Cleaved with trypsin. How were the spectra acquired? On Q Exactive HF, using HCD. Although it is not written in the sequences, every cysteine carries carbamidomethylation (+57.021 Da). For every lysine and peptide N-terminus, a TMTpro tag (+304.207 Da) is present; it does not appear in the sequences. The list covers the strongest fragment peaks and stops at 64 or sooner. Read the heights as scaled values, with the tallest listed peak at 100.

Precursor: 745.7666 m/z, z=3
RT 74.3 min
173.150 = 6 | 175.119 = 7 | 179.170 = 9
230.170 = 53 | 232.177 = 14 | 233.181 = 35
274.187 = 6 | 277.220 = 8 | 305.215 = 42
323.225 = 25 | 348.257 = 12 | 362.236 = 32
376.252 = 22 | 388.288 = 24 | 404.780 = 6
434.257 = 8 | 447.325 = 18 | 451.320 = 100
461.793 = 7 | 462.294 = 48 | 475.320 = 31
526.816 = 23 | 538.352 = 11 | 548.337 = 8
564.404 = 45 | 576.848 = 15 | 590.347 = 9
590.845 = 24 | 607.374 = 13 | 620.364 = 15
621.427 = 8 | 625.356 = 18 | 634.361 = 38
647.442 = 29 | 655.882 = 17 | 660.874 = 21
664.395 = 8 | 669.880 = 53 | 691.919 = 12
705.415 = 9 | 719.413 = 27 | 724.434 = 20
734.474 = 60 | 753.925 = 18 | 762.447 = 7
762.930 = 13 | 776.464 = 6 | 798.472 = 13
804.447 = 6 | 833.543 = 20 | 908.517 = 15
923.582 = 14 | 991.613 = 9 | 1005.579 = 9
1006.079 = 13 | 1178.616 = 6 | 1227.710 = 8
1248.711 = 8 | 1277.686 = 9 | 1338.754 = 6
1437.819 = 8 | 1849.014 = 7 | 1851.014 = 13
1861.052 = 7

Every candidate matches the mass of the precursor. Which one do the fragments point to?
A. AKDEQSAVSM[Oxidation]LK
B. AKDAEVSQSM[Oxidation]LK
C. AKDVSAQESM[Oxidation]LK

A.

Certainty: secure
Ions assigned: 451.32 [y1] | 734.47 [y4-CH4SO] | 669.88 [b7 2+] | 462.29 [b3 2+] | 564.40 [y2] | 305.22 [cleaved tag] | 634.36 [b6 2+] | 647.44 [y3-CH4SO] | 719.41 [b8 2+] | 590.85 [b5 2+] | 526.82 [b4 2+] | 376.25 [b1] | 660.87 [b7-H2O 2+] | 833.54 [y5-CH4SO] | 724.43 [prec-CH4SO 3+] | 753.93 [b9-H2O 2+] | 625.36 [b6-H2O 2+] | 923.58 [b3] | 762.93 [b9 2+] | 798.47 [y4] | 348.26 [a1] | 991.61 [y7-CH4SO] | 548.34 [internal KD] | 1248.71 [y9-CH4SO] | 1437.82 [b8] | 404.78 [b2 2+] | 1338.75 [b7]